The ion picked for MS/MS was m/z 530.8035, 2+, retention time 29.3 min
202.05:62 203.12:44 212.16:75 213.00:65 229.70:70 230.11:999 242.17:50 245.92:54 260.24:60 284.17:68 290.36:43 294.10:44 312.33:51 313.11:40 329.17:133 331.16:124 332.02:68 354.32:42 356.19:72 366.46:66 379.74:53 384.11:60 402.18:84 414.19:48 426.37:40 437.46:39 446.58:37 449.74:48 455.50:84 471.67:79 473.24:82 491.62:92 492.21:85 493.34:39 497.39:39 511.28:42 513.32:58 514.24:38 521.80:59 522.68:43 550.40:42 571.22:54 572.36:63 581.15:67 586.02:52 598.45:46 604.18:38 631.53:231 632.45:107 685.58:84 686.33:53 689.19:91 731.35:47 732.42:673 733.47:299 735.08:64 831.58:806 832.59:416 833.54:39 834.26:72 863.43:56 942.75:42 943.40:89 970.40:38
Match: TQVTTGAAAIK - 99%
Formula: C45H81N13O16
Calculated monoisotopic mass: 1059.5924 Da
Share of listed intensity explained: 61%
Backbone bonds with an ion: 6 of 10
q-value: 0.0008
Observed mass: 1059.592 Da
Order not fixed by the main ion series: T1-Q2, T5-G6, I10-K11
Matched peaks:
- 202.05: a(2)
- 212.16: b(2)-H2O
- 230.11: b(2)
- 242.17: y(2)-H2O
- 260.24: y(2)
- 329.17: b(3)
- 331.16: y(3)
- 402.18: y(4) or a(4)
- 473.24: y(5)
- 571.22: b(6)-NH3
- 631.53: y(7)
- 632.45: y(7) iso1
- 732.42: y(8)
- 733.47: y(8) iso1
- 831.58: y(9)
- 832.59: y(9) iso1

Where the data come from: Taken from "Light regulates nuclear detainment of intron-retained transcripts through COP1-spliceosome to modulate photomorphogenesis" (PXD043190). Species sampled: Arabidopsis thaliana. Conditions of this sample: genotype: DCS6 overexpression (YFP tag); treatment: immunoprecipitation bait DCS6 (YFP tag). Peptides were generated by digestion with trypsin. Fragment spectra were generated by HCD and measured on Orbitrap Fusion. Low-resolution MS/MS; allow 0.5 m/z on fragment masses.